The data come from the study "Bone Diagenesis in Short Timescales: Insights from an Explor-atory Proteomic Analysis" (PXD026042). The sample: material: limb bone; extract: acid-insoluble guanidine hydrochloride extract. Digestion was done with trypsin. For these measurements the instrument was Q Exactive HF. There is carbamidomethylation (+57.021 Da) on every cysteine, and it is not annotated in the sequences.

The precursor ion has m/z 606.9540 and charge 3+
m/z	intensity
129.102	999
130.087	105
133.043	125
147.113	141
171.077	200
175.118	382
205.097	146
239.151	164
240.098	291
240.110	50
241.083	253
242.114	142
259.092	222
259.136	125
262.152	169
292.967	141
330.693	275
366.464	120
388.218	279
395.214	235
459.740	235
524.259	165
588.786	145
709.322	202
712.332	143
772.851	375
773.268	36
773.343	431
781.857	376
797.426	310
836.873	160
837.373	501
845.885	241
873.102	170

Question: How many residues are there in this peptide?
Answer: Peptide length = 14 residues.

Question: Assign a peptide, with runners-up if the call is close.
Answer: KQQEEEEEEERLSR
Match confidence: 0.99

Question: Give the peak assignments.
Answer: 175.118 is y1; 239.151 is b2-H2O; 241.083 is int(EE-H2O); 259.092 is int(EE); 262.152 is y2; 330.693 is y5++; 395.214 is y6++; 459.740 is y7++; 524.259 is y8++; 588.786 is y9++; 772.851 is y12-H2O++; 773.343 is y12-NH3++; 781.857 is y12++; 836.873 is y13-H2O++; 837.373 is y13-NH3++; 845.885 is y13++

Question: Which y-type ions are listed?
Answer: y1, y2, y5, y6, y7, y8, y9, y12 and y13.

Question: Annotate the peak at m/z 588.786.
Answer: The peak at m/z 588.786 is y9++: the last 9 residues (EEEEERLSR), charge 2+.

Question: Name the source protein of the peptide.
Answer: Chromogranin-A (Chga, P10354, Rattus norvegicus), residues 341 to 354.